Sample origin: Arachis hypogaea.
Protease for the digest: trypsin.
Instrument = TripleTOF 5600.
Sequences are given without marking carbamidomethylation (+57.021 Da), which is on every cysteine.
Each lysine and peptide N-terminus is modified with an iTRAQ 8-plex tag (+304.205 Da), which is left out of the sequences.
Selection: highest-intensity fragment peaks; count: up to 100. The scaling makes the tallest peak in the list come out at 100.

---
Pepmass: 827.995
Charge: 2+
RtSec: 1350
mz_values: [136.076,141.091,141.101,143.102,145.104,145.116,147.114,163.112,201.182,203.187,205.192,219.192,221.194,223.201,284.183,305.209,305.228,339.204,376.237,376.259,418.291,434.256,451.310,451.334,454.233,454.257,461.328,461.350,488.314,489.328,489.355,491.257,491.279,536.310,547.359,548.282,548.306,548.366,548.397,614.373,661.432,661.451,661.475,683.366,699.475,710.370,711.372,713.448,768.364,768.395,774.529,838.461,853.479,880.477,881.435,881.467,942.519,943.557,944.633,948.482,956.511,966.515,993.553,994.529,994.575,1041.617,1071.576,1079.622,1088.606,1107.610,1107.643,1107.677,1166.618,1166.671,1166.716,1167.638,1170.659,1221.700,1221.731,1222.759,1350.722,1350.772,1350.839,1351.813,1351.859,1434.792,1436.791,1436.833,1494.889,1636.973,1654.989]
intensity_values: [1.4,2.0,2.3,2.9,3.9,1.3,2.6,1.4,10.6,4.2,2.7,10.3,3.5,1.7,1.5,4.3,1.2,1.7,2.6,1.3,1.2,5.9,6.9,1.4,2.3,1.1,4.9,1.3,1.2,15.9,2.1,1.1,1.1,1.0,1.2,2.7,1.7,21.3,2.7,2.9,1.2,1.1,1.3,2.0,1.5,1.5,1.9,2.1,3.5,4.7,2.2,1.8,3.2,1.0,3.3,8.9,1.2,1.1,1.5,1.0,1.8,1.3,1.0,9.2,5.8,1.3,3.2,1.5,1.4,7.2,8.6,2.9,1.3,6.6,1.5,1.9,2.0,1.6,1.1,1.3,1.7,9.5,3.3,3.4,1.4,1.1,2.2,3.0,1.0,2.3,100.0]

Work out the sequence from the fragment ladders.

Taking the precursor at m/z 827.995 with its charge of 2+, we get a neutral mass of 1653.975 Da.

With water plus a proton (19.018) as the starting point, the y ladder from the C-terminus reads:
y1 451.310: +432.292 = K(+304.21)
y2 548.366: +97.056 = P
y3 661.451: +113.085 = L/I
y4 774.529: +113.078 = L/I
y6 944.633: +170.104 = a mass that would fit A + V, or G + L/I
y(n) 1221.731: +277.098 = a mass that would fit N + Y
Gap from the last y ion to MH+: 433.25 = E with the terminal +304.21

Stepping through the b ions from the N-terminus, beginning from a proton (1.007):
b1 434.256: +433.249 = E with the terminal +304.21
b2 491.279: +57.023 = G
b3 548.306: +57.027 = G
b4 711.372: +163.066 = Y
b5 768.395: +57.023 = G
b6 881.467: +113.072 = L/I
b8 1107.643: +226.176 = maybe L/I + L/I
MH+ minus water minus the last b ion: 529.33 = a stretch of undetermined residues

Sequence matched: EGGYGLIIPK (theoretical mass 1653.992 Da). The masses do not tell L from I, so that choice is not read from the ladders.

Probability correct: 0.99
Assigned peaks: 136.076 immonium Y | 434.256 b1+ | 451.310 y1+ | 491.279 b2+ | 548.306 b3+ | 548.366 y2+ | 661.451 y3+ | 683.366 a4+ | 711.372 b4+ | 768.395 b5+ | 774.529 y4+ | 881.467 b6+ | 944.633 y6+ | 1107.643 b8+ | 1221.731 y9+ | 1654.989 precursor+